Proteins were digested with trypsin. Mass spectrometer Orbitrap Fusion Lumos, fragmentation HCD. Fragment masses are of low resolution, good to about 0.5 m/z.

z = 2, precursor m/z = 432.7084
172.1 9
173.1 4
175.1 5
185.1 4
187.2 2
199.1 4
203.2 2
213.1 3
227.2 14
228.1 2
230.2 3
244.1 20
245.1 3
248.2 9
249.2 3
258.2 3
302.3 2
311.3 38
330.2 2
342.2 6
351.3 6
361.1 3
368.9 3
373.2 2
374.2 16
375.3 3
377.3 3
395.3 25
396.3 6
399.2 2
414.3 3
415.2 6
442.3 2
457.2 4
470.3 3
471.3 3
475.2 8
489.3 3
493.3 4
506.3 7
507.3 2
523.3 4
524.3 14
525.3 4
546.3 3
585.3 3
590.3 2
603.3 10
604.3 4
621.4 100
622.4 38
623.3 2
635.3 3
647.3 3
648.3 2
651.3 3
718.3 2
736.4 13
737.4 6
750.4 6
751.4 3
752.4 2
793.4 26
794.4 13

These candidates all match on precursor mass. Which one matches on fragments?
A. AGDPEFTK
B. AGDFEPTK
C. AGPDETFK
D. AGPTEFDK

AGDPEFTK, choice A. Ion types: b and y; matched: 11 for A, 8 for B, 7 for C and 5 for D.

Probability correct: 99%
Annotation: [(248.2, "y2"), (395.3, "y3"), (524.3, "y4"), (621.4, "y5"), (311.3, "y5²⁺"), (736.4, "y6"), (793.4, "y7"), (244.1, "b3"), (470.3, "b5"), (718.3, "b7"), (230.2, "y2-H2O"), (506.3, "y4-H2O"), (603.3, "y5-H2O"), (227.2, "b3-NH3"), (442.3, "a5"), (396.3, "y3+i"), (525.3, "y4+i"), (622.4, "y5+i"), (737.4, "y6+i"), (794.4, "y7+i")]